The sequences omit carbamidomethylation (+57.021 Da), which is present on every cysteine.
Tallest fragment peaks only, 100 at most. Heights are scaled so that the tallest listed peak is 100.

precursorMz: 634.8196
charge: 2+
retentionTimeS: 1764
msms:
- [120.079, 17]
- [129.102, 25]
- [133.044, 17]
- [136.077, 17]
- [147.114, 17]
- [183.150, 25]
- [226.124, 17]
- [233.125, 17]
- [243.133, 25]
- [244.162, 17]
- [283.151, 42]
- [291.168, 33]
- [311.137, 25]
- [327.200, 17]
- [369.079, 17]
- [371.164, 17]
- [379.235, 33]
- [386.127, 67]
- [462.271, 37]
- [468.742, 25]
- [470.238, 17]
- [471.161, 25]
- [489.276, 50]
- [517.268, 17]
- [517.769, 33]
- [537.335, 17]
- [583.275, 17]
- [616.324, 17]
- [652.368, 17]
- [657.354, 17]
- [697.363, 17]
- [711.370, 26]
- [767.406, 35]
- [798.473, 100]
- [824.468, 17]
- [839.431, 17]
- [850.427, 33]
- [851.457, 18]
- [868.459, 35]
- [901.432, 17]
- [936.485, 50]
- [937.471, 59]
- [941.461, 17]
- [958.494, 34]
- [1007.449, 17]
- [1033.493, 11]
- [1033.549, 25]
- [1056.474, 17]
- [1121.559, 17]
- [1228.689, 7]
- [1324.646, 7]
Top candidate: FYCPIVNIDK
Probability correct: 98%
Mods: only the fixed ones
Formula: C59H89N13O16S
Precursor mass error: -1.9 ppm
Share of listed intensity explained: 31%
Measured neutral mass: 1267.625 Da
Marked peaks: immonium F 120.079; y1-18 129.102; immonium C(cam) 133.044; immonium Y 136.077; y1 147.114; b2 311.137; internal IVN 327.200; internal CPIV 470.238; b3 471.161; y4 489.276; internal PIVNI 537.335; y7 798.473; y8-17 941.461; y8 958.494; y9 1121.559

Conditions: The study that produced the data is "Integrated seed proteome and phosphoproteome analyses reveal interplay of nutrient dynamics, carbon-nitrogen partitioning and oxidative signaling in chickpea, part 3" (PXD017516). The sample originates from Cicer arietinum. Phenol extraction with methanolic ammonium acetate precipitation, TFE-based in-solution trypsin digestion, TiO2 phosphopeptide enrichment; LC-MS/MS on TripleTOF 6600. enzyme=trypsin. Measurements were performed with TripleTOF 6600 as the instrument.